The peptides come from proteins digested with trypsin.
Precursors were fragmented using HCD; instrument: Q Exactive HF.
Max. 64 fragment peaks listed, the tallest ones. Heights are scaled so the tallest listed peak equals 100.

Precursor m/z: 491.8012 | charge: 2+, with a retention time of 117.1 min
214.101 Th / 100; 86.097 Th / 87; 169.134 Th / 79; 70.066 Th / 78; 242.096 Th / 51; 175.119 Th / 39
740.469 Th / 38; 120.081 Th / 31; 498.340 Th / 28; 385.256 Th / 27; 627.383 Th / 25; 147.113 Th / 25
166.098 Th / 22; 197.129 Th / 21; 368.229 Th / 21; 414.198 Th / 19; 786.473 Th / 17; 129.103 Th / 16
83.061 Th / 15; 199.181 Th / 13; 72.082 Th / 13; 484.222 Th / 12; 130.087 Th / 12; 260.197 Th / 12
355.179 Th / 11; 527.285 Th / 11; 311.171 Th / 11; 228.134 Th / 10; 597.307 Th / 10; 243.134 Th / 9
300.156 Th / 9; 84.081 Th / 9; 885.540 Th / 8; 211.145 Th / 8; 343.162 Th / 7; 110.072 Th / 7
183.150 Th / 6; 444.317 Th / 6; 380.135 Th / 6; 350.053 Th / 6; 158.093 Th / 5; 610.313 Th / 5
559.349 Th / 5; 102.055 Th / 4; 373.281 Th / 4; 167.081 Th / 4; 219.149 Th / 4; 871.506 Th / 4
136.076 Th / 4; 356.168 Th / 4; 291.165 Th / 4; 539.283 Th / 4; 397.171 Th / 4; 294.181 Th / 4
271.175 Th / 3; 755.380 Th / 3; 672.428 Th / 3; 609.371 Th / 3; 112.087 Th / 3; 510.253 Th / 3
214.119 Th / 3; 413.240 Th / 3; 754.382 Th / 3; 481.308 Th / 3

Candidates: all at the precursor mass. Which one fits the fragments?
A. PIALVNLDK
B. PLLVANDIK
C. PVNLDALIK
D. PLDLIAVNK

C, which is PVNLDALIK.

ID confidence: 99%
Peak identities: immonium L/I at 86.097, a2 at 169.134, immonium P at 70.066, y1 at 147.113, b2 at 197.129, int NLDA at 414.198, y7 at 786.473, y1-H2O at 129.103, immonium V at 72.082, y1-NH3 at 130.087, y2 at 260.197, b3 at 311.171, int LDA at 300.156, immonium K-NH3 at 84.081, y8 at 885.540, int NLD at 343.162, y4 at 444.317, y5 at 559.349, y3 at 373.281, b5 at 539.283, y6 at 672.428, int LDAL at 413.240